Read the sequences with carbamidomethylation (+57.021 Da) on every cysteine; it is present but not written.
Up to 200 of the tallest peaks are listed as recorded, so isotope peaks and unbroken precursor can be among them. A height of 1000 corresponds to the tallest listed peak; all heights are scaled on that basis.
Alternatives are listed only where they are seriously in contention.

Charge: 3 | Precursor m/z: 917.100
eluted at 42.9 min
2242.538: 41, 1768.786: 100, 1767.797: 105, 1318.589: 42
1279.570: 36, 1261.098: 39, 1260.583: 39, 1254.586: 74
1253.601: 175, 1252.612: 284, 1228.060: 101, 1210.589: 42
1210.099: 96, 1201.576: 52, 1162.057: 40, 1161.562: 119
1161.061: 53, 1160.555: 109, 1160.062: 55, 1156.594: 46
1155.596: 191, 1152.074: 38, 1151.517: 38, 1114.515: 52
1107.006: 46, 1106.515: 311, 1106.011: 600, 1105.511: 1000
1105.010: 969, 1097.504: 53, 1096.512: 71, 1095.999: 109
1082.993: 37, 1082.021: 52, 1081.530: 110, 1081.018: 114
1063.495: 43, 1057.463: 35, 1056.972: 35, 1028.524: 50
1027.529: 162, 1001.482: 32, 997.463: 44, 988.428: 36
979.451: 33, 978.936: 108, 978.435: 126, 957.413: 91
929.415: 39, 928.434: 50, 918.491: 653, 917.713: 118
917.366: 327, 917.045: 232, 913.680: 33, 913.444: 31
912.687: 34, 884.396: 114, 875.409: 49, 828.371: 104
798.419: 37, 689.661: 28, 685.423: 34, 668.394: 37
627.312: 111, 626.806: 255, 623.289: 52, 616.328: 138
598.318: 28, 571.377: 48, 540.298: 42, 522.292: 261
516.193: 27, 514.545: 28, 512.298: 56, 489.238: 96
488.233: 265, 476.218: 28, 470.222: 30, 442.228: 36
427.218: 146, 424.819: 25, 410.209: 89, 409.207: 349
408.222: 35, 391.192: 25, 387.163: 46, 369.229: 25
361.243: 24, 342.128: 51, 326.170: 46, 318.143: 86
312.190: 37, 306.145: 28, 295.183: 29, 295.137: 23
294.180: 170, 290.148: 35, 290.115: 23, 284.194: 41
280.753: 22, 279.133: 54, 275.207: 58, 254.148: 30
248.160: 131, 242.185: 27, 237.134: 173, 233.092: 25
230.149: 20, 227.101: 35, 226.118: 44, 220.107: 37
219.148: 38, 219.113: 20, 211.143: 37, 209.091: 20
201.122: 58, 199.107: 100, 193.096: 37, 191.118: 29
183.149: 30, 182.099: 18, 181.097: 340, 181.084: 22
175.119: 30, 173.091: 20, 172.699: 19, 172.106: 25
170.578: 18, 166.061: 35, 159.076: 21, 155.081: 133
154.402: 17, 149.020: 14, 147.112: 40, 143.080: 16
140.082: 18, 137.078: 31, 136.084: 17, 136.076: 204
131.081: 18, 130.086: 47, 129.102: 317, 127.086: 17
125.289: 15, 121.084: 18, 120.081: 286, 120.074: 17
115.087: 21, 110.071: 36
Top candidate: DLPTIPGVTSPSSDEPPMEASQSHLR via the M+1 peak (90%)
Modified residues: none | Share of listed intensity explained: 43% | Backbone bonds with an ion: 10 of 25 | From protein: Eukaryotic translation initiation factor 4E-binding protein 1 (EIF4EBP1, Q13541) | Protein's organism: Homo sapiens | Order not fixed by the main ion series: D1-L2, P6-V8, T9-S10, P11-E15, P16-E19, A20-Q22, S23-L25
Fragment matches: 110.071: immonium H | 175.119: y1+ | 201.122: a2+ | 254.148: int(PGV) | 294.180: int(LPT-H2O) | 295.183: int(LPT-H2O) M+1 | 312.190: int(LPT) | 326.170: b3+ | 342.128: int(DEP) | 409.207: b4-H2O+ | 410.209: b4-H2O+ M+1 | 427.218: b4+ | 442.228: int(PGVTS) | 512.298: y4+ | 516.193: int(PSSDE) | 522.292: b5-H2O+ | 540.298: b5+ | 626.806: y11++ | 627.312: y11++ M+1 | 798.419: y7+ | 875.409: y16-H2O++ | 884.396: y16++ | 978.435: y18++ | 978.936: y18++ M+1 | 1095.999: y21-H2O++ | 1105.010: y21++ | 1105.511: y21++ M+1 | 1106.011: y21++ M+2 | 1106.515: y21++ M+3 | 1161.562: y22++ | 1162.057: y22++ M+1 | 1252.612: y11+ | 1260.583: y24++ | 1767.797: y16+ | 1768.786: y16+ M+1

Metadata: The sample material stems from Homo sapiens. The proteins underwent trypsin digestion. Fragmentation technique: HCD.